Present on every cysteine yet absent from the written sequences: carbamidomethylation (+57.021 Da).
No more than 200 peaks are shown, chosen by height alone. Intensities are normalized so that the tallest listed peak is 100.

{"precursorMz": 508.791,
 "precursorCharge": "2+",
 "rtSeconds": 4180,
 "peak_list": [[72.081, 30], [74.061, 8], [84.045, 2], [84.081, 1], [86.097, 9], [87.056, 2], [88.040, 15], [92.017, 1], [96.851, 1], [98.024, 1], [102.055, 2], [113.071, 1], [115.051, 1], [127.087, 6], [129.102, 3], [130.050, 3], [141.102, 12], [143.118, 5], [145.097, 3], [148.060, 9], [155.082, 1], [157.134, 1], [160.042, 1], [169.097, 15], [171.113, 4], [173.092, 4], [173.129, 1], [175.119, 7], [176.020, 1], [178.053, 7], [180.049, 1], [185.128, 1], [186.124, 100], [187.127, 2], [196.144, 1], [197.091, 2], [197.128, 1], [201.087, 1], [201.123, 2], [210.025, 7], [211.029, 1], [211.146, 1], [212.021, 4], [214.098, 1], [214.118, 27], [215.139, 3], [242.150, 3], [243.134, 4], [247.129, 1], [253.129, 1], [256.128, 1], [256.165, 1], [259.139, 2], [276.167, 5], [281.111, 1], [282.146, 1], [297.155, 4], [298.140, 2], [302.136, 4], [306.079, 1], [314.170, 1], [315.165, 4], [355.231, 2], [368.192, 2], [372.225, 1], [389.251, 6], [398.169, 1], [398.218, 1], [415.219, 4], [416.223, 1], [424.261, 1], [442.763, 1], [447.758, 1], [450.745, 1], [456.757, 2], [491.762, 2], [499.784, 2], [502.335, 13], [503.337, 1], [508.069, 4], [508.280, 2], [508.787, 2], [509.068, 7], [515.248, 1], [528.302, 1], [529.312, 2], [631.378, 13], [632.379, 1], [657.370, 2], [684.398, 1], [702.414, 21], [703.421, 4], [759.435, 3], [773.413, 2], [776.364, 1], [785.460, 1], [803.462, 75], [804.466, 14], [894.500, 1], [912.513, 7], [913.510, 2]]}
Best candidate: NVTAELITR
Match confidence: near certain
Next best: none in contention
Modified residues: none
Molecular formula: C43H77N13O15
Monoisotopic mass: 1015.5662 Da
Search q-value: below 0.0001
Assigned peaks: 72.081 = imm(V); 74.061 = imm(T); 84.045 = imm(E-H2O); 86.097 = imm(L/I); 87.056 = a1; 102.055 = imm(E); 145.097 = int TA-CO; 155.082 = int TA-H2O; 173.092 = int TA; 173.129 = int VT-CO; 175.119 = y1; 186.124 = a2; 187.127 = a2 iso1; 197.091 = b2-NH3; 197.128 = int IT-H2O; 201.087 = int AE; 201.123 = int VT; 214.118 = b2; 215.139 = int IT; 243.134 = int EL; 259.139 = y2-NH3; 276.167 = y2; 297.155 = b3-H2O; 298.140 = b3-NH3; 302.136 = int TAE; 314.170 = int AEL; 315.165 = b3; 368.192 = b4-H2O; 372.225 = y3-NH3; 389.251 = y3; 415.219 = int TAEL; 416.223 = int TAEL iso1; 442.763 = y8-H2O++; 499.784 = parent-H2O++; 502.335 = y4; 503.337 = y4 iso1; 508.787 = parent++; 515.248 = b5; 631.378 = y5; 632.379 = y5 iso1; 684.398 = y6-H2O; 702.414 = y6; 703.421 = y6 iso1; 803.462 = y7; 804.466 = y7 iso1

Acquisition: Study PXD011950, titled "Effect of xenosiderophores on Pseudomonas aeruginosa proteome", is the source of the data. The biological source of the sample is Pseudomonas aeruginosa PAO1. Conditions of this sample: strain: PAO1; material: cell lysate; medium: iron-starvation medium. Enzyme: trypsin. Acquired on Q Exactive.